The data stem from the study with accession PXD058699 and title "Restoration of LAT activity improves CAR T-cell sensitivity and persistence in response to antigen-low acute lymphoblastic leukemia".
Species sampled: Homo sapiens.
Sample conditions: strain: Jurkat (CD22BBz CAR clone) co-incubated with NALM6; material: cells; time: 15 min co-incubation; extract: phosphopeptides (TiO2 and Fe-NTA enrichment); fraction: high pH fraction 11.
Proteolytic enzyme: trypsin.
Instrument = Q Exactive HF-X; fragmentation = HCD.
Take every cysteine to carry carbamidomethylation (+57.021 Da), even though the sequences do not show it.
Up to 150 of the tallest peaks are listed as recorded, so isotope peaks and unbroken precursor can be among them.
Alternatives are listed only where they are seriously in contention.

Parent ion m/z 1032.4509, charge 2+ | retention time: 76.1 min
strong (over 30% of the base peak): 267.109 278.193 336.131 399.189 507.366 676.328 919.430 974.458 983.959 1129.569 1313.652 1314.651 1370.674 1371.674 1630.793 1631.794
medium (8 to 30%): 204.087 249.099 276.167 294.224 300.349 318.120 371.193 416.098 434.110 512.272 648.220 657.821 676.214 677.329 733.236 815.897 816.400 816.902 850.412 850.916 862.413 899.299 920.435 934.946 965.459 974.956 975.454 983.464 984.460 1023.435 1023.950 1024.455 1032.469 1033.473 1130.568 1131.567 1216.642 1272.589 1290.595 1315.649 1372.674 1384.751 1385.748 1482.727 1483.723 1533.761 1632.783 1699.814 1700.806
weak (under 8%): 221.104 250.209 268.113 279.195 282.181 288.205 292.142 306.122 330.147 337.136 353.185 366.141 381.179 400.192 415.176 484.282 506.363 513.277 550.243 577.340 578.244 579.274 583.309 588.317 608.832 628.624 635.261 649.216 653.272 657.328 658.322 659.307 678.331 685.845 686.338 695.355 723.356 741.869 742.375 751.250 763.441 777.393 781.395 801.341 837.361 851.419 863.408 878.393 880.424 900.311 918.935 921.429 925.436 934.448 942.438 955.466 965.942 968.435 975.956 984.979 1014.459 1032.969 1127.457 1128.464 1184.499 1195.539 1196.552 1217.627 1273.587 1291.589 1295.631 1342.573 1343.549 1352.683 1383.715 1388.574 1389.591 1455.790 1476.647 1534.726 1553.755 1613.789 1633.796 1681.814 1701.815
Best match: EHS(+79.97)PYGPSPLGWPSSETR (confidence 99%)
PTMs: phosphorylation on S3 | Mass error: +4.2 ppm | Intensity explained: 58% | Cleavages seen: 10 of 17 | Organism: Homo sapiens | Measured neutral mass: 2062.887 Da
Explained peaks: 249.099 = b2-H2O, 267.109 = b2, 268.113 = b2 M+1, 276.167 = y2, 336.131 = b3-H3PO4, 337.136 = b3-H3PO4 M+1, 416.098 = b3-H2O, 434.110 = b3, 579.274 = y5, 653.272 = b6-H3PO4, 657.328 = y12^2, 659.307 = y6-NH3, 676.214 = b5-H2O, 676.328 = y6, 677.329 = y6 M+1, 678.331 = y6 M+2, 685.845 = y13^2, 733.236 = b6-H2O, 751.250 = b6, 815.897 = y15^2, 816.400 = y15^2 M+1, 816.902 = y15^2 M+2, 837.361 = b8-H3PO4, 850.412 = y16-H3PO4^2, 850.916 = y16-H3PO4^2 M+1, 851.419 = y16-H3PO4^2 M+2, 862.413 = y7, 918.935 = y17-H3PO4^2, 919.430 = y8, 920.435 = y8 M+1, 983.464 = parent-H3PO4^2, 983.959 = parent-H3PO4^2 M+1, 984.460 = parent-H3PO4^2 M+2, 1023.435 = parent-H2O^2, 1127.457 = b10-H2O, 1128.464 = b10-H2O M+1, 1129.569 = y10, 1130.568 = y10 M+1, 1131.567 = y10 M+2, 1290.595 = b12-H3PO4, 1291.589 = b12-H3PO4 M+1, 1295.631 = y12-H2O, 1313.652 = y12, 1314.651 = y12 M+1, 1315.649 = y12 M+2, 1370.674 = y13, 1371.674 = y13 M+1, 1372.674 = y13 M+2, 1388.574 = b12, 1630.793 = y15, 1631.794 = y15 M+1, 1632.783 = y15 M+2, 1633.796 = y15 M+3, 1699.814 = y16-H3PO4, 1700.806 = y16-H3PO4 M+1, 1701.815 = y16-H3PO4 M+2